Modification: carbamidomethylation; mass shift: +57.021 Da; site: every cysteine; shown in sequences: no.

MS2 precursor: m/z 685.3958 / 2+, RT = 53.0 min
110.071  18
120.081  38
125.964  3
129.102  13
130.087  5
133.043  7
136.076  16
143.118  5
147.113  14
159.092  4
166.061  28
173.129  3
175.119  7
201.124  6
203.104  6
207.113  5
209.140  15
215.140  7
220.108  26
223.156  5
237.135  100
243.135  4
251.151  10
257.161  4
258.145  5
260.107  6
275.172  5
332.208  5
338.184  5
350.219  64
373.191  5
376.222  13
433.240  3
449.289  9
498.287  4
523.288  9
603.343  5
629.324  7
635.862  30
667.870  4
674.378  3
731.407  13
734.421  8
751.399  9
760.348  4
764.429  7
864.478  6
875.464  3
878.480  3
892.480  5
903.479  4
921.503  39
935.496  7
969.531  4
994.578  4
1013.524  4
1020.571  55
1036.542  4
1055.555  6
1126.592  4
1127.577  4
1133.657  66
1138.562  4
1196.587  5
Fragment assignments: 147.11 (y1+ +K) | 275.17 (y2+ +Q) | 376.22 (y3+ +T) | 523.29 (y4+ +F) | 751.40 (y6+ +DI) | 864.48 (y7+ +I) | 921.50 (y8+ +G) | 1020.57 (y9+ +V) | 1133.66 (y10+ +L) | 635.86 (y11++ +H) | 237.14 (b2+ +VH) | 350.22 (b3+ +L) | 449.29 (b4+ +V) | 734.42 (b7+ +GID) | 994.58 (b9+ +IF) | 129.10 (y1-H2O+) | 130.09 (y1-NH3+) | 257.16 (y2-H2O+) | 258.15 (y2-NH3+) | 332.21 (b3-H2O+) | 603.34 (b11-H2O++) | 209.14 (a2+) | 223.16 (int HL-CO) | 251.15 (int HL) | 110.07 (Imm-H) | 120.08 (Imm-F)
Candidate sequences:
#1 VHLVGIDIFTQK [99%]
Modified residues: none; Intensity explained: 69%; Bonds covered: 11 of 11; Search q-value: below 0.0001
Likely also present: VCLLGCGVCTGFGAAVNTAK, charge 3, m/z 685.67; its peaks: 260.11 (b2+) | 373.19 (b3+) | 433.24 (y4+) | 731.41 (y8+) | 760.35 (b7+) | 878.48 (y9+) | 935.50 (y10+) | 1036.54 (y11+)

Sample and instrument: The sample derives from Scophthalmus maximus. Proteins were cut into peptides with trypsin. Mass spectrometer Q Exactive HF, fragmentation HCD.